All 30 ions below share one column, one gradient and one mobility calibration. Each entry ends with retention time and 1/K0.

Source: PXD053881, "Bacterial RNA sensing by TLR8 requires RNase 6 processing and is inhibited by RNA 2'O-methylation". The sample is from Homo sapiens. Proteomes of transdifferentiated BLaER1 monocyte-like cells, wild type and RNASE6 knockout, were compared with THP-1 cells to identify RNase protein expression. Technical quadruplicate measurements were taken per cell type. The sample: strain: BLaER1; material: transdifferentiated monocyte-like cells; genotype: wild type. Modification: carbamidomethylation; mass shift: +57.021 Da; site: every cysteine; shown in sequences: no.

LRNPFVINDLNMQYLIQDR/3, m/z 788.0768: 84.7 min, 1/K0 0.925
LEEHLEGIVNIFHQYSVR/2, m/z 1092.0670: 78.3 min, 1/K0 1.314
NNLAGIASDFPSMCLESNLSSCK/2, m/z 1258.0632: 82.7 min, 1/K0 1.299
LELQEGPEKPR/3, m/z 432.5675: 16.9 min, 1/K0 0.763
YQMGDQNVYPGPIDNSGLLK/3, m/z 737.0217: 70.6 min, 1/K0 0.900
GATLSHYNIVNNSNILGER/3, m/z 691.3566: 56.0 min, 1/K0 0.859
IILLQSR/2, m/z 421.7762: 40.0 min, 1/K0 0.798
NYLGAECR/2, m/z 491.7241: 12.9 min, 1/K0 0.820
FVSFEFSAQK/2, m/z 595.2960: 57.8 min, 1/K0 0.881
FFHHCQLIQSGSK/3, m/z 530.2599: 17.2 min, 1/K0 0.813
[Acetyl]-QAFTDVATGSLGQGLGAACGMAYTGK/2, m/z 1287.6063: 79.5 min, 1/K0 1.336
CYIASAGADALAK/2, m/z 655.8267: 37.5 min, 1/K0 0.949
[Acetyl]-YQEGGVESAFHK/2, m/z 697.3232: 36.8 min, 1/K0 0.970
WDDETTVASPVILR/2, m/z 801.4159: 66.6 min, 1/K0 1.019
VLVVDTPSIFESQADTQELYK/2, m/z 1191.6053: 80.9 min, 1/K0 1.266
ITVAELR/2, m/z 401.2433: 35.0 min, 1/K0 0.774
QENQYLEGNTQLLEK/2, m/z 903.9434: 49.6 min, 1/K0 1.107
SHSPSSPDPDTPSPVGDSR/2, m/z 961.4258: 16.3 min, 1/K0 1.088
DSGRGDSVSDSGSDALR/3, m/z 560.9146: 12.3 min, 1/K0 0.804
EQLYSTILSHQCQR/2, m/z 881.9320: 43.0 min, 1/K0 1.089
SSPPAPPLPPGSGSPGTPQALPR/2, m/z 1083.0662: 56.4 min, 1/K0 1.175
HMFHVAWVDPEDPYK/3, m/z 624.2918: 60.2 min, 1/K0 0.875
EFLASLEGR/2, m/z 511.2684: 46.8 min, 1/K0 0.841
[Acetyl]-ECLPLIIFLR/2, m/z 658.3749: 95.3 min, 1/K0 0.977
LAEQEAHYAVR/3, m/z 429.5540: 13.6 min, 1/K0 0.774
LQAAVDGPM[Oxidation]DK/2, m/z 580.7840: 13.3 min, 1/K0 0.882
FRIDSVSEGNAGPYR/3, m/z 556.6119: 38.6 min, 1/K0 0.826
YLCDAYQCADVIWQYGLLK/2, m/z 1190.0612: 87.8 min, 1/K0 1.267
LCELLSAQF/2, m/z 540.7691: 77.9 min, 1/K0 0.857
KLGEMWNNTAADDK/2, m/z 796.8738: 27.1 min, 1/K0 1.040